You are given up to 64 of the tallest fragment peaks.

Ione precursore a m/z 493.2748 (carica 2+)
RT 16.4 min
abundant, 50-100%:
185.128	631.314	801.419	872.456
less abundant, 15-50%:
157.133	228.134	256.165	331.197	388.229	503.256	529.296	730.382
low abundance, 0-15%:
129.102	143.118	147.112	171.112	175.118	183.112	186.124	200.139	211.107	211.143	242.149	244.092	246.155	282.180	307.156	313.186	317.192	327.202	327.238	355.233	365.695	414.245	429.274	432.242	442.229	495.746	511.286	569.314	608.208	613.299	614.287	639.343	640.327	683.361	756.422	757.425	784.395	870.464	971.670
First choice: IAAVQDAAAR - near certain, 99%
PTMs: none
Molecular formula: C41H72N14O14
Theoretical neutral mass: 984.5352 Da
Matched intensity: 80%
Cleavages seen: 9 of 9
From protein: Nuclear factor related to kappa-B-binding protein second winged helix domain-containing protein (SS50377_13927, V6LNX8)
Position in protein: 793-802
Protein's organism: Spironucleus salmonicida
Order not fixed by the main ion series: none
What each peak is:
801.42  y8
631.31  y6
185.13  b2
872.46  y9
730.38  y7
256.17  b3
388.23  y4
503.26  y5
228.13  internal VQ
157.13  a2
614.29  y6-NH3
143.12  internal AV-CO
175.12  y1
327.24  a4
317.19  y3
307.16  y6-H2O^2
365.70  y7^2
244.09  internal QD
171.11  internal AV
355.23  b4
200.14  internal VQ-CO
246.16  y2
613.30  y6-H2O
242.15  internal AAV
784.40  y8-NH3

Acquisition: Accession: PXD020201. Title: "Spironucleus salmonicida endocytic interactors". The material is from Spironucleus salmonicida. The study looks at the endocytic system of Giardia lamblia and related metamonads, including clathrin heavy chain (CHC) and light chain across lineages. For Spironucleus salmonicida, HA-tagged CHC interactors were identified by native (non-cross-linked) co-immunoprecipitation, with co-IPs from non-transgenic wild-type parasites as controls. Conditions of this sample: extract: native anti-HA co-immunoprecipitation eluate. The protease here was trypsin. Spectrometer: Orbitrap Fusion Lumos.